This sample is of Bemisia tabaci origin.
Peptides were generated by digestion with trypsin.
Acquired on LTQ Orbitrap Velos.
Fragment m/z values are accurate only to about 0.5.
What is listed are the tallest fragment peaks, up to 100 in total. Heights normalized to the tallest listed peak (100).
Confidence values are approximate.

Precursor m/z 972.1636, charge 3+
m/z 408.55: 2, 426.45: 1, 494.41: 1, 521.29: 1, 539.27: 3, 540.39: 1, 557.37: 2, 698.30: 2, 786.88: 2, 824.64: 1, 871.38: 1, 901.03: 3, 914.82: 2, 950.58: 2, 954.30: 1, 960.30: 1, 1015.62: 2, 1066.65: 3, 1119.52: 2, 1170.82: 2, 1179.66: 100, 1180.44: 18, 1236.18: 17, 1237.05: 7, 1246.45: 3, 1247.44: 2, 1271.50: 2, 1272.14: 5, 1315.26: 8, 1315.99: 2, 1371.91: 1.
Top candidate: ATISALPETMVSSVQAEIGEIEGKPDNK (prob. 90%)
Modified residues: none
Calculated mass: 2913.4641 Da
Precursor mass error: +1.7 ppm
Share of listed intensity explained: 72%
Backbone bonds with an ion: 6 of 27
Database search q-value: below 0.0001
Protein: Mitochondrial proton/calcium exchanger protein (BEMITA_LOCUS7429, A0A9P0ACP7)
Residues: 438-465
Precursor neutral mass: 2913.469 Da
What each peak is:
ion	m/z
y17^2	901.03
y18^2	950.58
y20^2	1066.65
y22^2	1179.66
y22^3	786.88
y23^2	1236.18
y25^2	1315.26
b6	557.37
b10	1015.62
y22-H2O^2	1170.82
b6-H2O	539.27
b6-H2O 13C	540.39